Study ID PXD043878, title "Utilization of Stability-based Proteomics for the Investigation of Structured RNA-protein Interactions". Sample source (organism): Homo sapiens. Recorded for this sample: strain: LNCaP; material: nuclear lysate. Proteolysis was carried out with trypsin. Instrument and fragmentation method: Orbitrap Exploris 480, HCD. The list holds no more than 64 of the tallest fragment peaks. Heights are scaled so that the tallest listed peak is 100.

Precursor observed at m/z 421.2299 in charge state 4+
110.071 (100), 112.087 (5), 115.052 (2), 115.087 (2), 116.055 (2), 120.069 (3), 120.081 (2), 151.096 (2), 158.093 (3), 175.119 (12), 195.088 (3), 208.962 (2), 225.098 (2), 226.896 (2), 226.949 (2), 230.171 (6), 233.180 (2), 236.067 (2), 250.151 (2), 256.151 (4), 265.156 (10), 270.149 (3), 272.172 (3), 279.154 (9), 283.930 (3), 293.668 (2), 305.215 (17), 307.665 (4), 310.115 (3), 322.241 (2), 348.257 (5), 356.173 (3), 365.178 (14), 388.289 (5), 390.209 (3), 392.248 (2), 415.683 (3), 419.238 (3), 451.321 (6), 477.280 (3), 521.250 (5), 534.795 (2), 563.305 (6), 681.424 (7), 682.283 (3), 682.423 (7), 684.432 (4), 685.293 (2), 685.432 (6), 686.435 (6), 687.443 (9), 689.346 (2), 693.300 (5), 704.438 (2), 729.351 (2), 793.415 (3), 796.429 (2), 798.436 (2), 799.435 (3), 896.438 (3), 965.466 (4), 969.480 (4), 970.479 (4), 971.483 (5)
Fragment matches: y1 +K(tmtpro) = 451.321, y5++ = 477.280, y6++ +D = 534.795, y7++ +G = 563.305, b2++ +(tmtpro)-DH = 279.154, b3++ +G = 307.665, b4 +D = 729.351, b4++ = 365.178, y3-NH3 = 704.438, b2-H2O++ = 270.149, b4-H2O++ = 356.173, a1 = 392.248, HG internal = 195.088, HGD internal = 310.115, immonium H = 110.071, immonium R-NH3 = 112.087, cleaved tag = 305.215
Peptide call: (tmtpro)-DHGDMTNRK(tmtpro), 0.95
PTMs: a TMTpro tag on the N-terminus and a TMTpro tag on K9
Chemical formula: C57[13C]14H118N18[15N]4O22S
Calculated mass: 1680.8863 Da
Error: +2.5 ppm
Share of listed intensity explained: 51%
Bond coverage: 4 of 8
Protein: Pre-mRNA-processing-splicing factor 8 (PRPF8, Q6P2Q9)